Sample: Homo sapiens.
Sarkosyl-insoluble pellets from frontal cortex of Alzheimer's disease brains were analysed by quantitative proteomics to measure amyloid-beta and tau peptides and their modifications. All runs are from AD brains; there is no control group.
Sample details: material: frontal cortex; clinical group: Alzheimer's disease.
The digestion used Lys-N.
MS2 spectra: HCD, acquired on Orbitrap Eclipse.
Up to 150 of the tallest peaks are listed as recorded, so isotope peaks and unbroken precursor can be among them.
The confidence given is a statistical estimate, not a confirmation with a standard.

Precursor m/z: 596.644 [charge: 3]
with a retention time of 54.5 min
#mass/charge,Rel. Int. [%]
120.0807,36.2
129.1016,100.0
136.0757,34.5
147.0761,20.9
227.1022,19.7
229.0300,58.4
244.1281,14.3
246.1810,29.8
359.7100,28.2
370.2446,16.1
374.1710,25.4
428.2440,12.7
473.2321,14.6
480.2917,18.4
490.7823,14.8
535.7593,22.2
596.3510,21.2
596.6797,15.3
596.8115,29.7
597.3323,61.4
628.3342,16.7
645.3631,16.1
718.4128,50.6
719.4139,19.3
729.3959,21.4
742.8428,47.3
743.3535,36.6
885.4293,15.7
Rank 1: KLQEEQENAPEFVKV (prob. 0.90)
Modified residues: none | Cleavages seen: 5 of 14 | Taxon: Homo sapiens | Neutral mass: 1786.910 Da | Residues whose order the peaks leave open: K1-Q3, Q6-E7, N8-A9, P10-V13, K14-V15
Annotation:
m/z 120.0807: immonium F
m/z 246.1810: y2
m/z 359.7100: y6²⁺
m/z 370.2446: b3
m/z 374.1710: int. PEF
m/z 535.7593: b9²⁺
m/z 628.3342: b5
m/z 718.4128: y6
m/z 719.4139: y6 iso1
m/z 885.4293: b7